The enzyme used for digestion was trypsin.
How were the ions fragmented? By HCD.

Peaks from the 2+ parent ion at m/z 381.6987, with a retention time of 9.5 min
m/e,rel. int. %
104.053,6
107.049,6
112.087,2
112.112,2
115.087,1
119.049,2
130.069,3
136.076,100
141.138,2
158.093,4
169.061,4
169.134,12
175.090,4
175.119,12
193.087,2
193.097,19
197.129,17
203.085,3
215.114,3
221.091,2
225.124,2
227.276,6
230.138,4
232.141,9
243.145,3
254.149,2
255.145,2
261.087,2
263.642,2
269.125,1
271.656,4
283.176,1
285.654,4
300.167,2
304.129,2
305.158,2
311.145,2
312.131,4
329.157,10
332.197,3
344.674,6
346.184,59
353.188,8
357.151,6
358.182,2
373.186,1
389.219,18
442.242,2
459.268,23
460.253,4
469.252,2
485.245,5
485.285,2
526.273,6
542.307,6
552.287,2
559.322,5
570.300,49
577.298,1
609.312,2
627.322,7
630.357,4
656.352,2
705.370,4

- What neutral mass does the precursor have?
  Evaluating 2 × (m/z − 1.00728) gives 761.383 Da.

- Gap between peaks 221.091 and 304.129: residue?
  The step is 83.038; threonine (T) with dehydration has residue mass 83.037 and matches it.

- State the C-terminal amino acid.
  Arginine (R)

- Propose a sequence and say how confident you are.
  GYT[-18.0106]LNGR
Assignment confidence: 0.90

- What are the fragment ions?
  y1 at 175.12 | y2 at 232.14 | y3 at 346.18 | y4 at 459.27 | y4++ at 230.14 | y5 at 542.31 | y5++ at 271.66 | y6 at 705.37 | y6++ at 353.19 | b2 at 221.09 | b3 at 304.13 | y1-NH3 at 158.09 | y2-NH3 at 215.11 | y3-NH3 at 329.16 | y4-NH3 at 442.24 | y6-NH3++ at 344.67 | b2-H2O at 203.09 | a2 at 193.10 | prec-NH3++ at 373.19 | int. T[-18.0106]L-CO at 169.13 | int. T[-18.0106]L at 197.13 | imm(R-NH3) at 112.09 | imm(Y) at 136.08

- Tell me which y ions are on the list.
  y1, y2, y3, y4, y5 and y6.